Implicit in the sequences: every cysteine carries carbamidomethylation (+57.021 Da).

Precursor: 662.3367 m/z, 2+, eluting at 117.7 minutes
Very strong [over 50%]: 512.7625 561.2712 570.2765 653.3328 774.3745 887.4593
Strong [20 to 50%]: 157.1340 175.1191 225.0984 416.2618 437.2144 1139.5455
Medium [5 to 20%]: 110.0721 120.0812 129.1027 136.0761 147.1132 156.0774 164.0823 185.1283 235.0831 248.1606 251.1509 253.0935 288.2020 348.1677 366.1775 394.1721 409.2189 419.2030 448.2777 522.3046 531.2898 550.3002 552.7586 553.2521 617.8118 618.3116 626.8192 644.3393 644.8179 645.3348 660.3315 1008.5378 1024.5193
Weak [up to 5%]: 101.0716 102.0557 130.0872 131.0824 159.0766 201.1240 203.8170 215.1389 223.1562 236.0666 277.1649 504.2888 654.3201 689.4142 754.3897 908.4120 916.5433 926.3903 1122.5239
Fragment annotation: 175.1191 is y1, 288.2020 is y2, 416.2618 is y3, 531.2898 is y4, 660.3315 is y5, 774.3745 is y6, 887.4593 is y7, 1024.5193 is y8, 512.7625 is y8^2, 1139.5455 is y9, 570.2765 is y9^2, 626.8192 is y10^2, 185.1283 is b2, 437.2144 is b4, 550.3002 is b5, 908.4120 is b8, 1122.5239 is y9-NH3, 561.2712 is y9-H2O^2, 617.8118 is y10-H2O^2, 419.2030 is b4-H2O, 157.1340 is a2, 409.2189 is a4, 522.3046 is a5, 653.3328 is precursor-H2O^2, 223.1562 is HL-CO internal, 225.0984 is DH-CO internal, 251.1509 is HL internal, 253.0935 is DH internal, 366.1775 is IDH internal, 101.0716 is Imm-Q, 102.0557 is Imm-E, 110.0721 is Imm-H, 618.3116 is y10-H2O^2 13C
Ranked matches:
  AIDHLNEDQLR [99%]
PTMs: none; Theoretical neutral mass: 1322.6579 Da; Error: +0.7 ppm; Explained intensity: 80%; Protein match: Troponin T, cardiac muscle (TNNT2, P45379); Protein positions: 230-240; Cleavage: one end was not made by the enzyme

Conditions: The sample analysed here came from Homo sapiens. Sample details: run type: pooled QC; method: Q Exactive HF-X, label-free data-dependent acquisition, unfractionated. For digestion, trypsin was used. Fragmentation type: HCD.